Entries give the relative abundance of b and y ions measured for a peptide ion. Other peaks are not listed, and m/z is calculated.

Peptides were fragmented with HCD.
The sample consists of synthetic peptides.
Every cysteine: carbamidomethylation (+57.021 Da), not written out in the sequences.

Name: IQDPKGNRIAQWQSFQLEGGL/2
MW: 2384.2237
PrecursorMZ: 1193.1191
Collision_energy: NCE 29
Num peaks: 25
242.150 7 b2
357.177 13 b3
375.187 4 y4
488.271 7 y5
616.330 7 y6
768.408 5 b13++
885.458 10 b15++
909.490 4 b8
949.487 39 b16++
978.489 6 y9
1006.029 25 b17++
1015.034 100 y18++
1022.574 4 b9
1070.550 23 b18++
1072.548 6 y19++
1093.611 9 b10
1099.061 6 b19++
1127.572 8 b20++
1136.577 6 y20++
1164.568 7 y10
1221.670 12 b11
1407.749 9 b12
1535.808 12 b13
1769.908 5 b15
1803.914 6 y16

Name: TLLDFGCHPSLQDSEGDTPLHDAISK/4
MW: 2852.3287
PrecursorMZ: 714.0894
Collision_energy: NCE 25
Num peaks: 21
215.139 39 b2
234.145 3 y2
328.223 5 b3
440.748 5 y8++
443.250 3 b4
491.272 9 y9++
533.293 2 y5
577.296 3 y11++
637.309 2 y18+++
670.352 3 y6
685.332 5 y13++
736.339 2 y20+++
742.846 2 y14++
755.346 9 y21+++
804.369 21 y22+++
842.712 41 y23+++
880.406 100 y24+++
880.489 5 y8
918.101 3 y25+++
955.461 6 y18++
1153.585 2 y11

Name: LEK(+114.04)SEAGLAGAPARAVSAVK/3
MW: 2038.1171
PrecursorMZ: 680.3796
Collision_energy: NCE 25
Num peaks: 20
147.113 11 y1
243.134 16 b2
246.181 3 y2
449.777 3 y9++
485.272 30 b3
513.806 5 y11++
549.325 7 y12++
572.304 6 b4
634.378 20 y14++
669.896 26 y15++
701.346 5 b5
734.418 25 y16++
772.384 5 b6
777.934 100 y17++
829.405 3 b7
897.479 7 b18++
899.003 57 y18++
947.013 11 b19++
963.524 4 y19++
1013.526 3 b9

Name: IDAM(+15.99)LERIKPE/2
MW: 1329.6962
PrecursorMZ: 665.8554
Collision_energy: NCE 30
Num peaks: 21
148.060 7 y1
229.118 9 b2
245.113 100 y2
300.155 5 b3
373.208 6 y3
423.213 3 b7++
447.191 3 b4
516.281 2 y8++
543.802 5 b9++
551.800 19 y9++
592.329 7 b10++
609.313 6 y10++
642.393 4 y5
771.436 4 y6
845.419 4 b7
884.520 5 y7
958.503 7 b8
1031.555 2 y8
1086.598 40 b9
1102.593 2 y9
1217.620 3 y10

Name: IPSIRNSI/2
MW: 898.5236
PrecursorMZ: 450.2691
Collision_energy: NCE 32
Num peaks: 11
132.102 7 y1
211.144 4 b2
219.134 2 y2
345.201 2 y6++
384.722 4 b7++
393.727 100 y7++
489.278 6 y4
602.362 16 y5
689.394 84 y6
768.436 4 b7
786.447 72 y7

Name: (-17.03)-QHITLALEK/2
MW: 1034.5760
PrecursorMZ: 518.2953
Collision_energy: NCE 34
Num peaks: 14
147.113 15 y1
249.098 100 b2
276.155 12 y2
362.182 18 b3
389.239 11 y3
460.277 17 y4
462.779 3 y8++
463.230 16 b4
573.361 11 y5
576.314 8 b5
647.351 17 b6
674.408 36 y6
760.435 2 b7
787.492 18 y7

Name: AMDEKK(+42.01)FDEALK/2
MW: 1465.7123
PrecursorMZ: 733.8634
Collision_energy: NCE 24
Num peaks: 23
147.113 42 y1
203.085 10 b2
260.197 20 y2
318.112 11 b3
331.234 10 y3
447.154 22 b4
460.277 46 y4
510.790 13 y8++
568.750 8 b9++
575.304 80 y5
604.269 24 b10++
632.825 100 y10++
698.345 31 y11++
722.372 37 y6
745.355 20 b6
892.477 72 y7
1007.450 47 b8
1020.572 12 y8
1136.493 9 b9
1149.615 9 y9
1207.530 38 b10
1264.642 28 y10
1320.614 44 b11

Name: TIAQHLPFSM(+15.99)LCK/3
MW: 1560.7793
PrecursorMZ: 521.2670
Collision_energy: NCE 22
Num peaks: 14
215.139 13 b2
332.692 2 b6++
449.712 8 y7++
506.254 1 y8++
551.294 2 b5
574.783 5 y9++
638.812 3 y10++
654.295 3 y5
664.378 3 b6
674.331 100 y11++
730.873 4 y12++
801.363 1 y6
898.416 12 y7
1011.500 2 y8

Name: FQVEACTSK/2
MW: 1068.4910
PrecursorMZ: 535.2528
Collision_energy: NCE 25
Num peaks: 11
234.145 2 y2
276.134 61 b2
335.193 2 y3
375.203 7 b3
461.719 5 y8++
495.223 4 y4
504.245 1 b4
566.260 11 y5
695.303 34 y6
794.371 100 y7
922.430 3 y8

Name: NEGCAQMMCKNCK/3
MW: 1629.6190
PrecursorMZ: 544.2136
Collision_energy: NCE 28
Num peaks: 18
147.113 5 y1
244.093 15 b2
307.143 4 y2
355.160 3 y5++
420.680 3 y6++
421.186 5 y3
486.200 6 y7++
549.281 3 y4
550.229 16 y8++
585.748 27 y9++
665.763 16 y10++
694.274 100 y11++
709.312 8 y5
758.795 13 y12++
840.352 7 y6
971.393 7 y7
1099.452 3 y8
1170.489 3 y9